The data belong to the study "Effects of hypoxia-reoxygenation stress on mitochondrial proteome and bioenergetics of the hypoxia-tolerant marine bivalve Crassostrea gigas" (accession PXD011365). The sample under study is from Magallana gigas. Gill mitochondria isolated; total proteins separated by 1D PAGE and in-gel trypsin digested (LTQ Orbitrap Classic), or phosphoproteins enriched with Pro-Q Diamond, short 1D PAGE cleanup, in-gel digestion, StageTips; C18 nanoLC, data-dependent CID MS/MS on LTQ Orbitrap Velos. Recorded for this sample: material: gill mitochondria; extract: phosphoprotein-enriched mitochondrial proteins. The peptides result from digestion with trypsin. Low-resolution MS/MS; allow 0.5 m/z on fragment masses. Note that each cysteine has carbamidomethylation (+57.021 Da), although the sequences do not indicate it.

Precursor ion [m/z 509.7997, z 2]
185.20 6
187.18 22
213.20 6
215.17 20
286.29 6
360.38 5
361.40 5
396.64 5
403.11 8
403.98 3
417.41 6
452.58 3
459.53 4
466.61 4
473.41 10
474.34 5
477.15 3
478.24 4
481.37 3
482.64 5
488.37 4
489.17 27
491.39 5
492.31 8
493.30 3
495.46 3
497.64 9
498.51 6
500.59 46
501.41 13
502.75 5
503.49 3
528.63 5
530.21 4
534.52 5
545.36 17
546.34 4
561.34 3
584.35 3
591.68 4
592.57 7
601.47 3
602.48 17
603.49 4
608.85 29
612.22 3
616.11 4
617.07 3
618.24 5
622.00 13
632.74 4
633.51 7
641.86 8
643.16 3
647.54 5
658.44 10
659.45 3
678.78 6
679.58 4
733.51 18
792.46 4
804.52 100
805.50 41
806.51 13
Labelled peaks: 602.48 y5+ | 733.51 y6+ | 804.52 y7+ | 403.11 y7++ | 215.17 b2+ | 286.29 b3+ | 417.41 b4+ | 658.44 b6+ | 187.18 a2+ | 500.59 parent-H2O++ | 603.49 y5+ iso1 | 659.45 b6+ iso1 | 805.50 y7+ iso1
Interpretation: TLAMLQTLK (confidence 99%)
Calculated mass: 1017.5893 Da; Precursor error: -4.3 ppm; Share of listed intensity explained: 48%; Cleavages seen: 4 of 8; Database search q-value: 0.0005; Observed mass: 1017.585 Da; Order not fixed by the main ion series: T1-L2, L5-Q6, T7-K9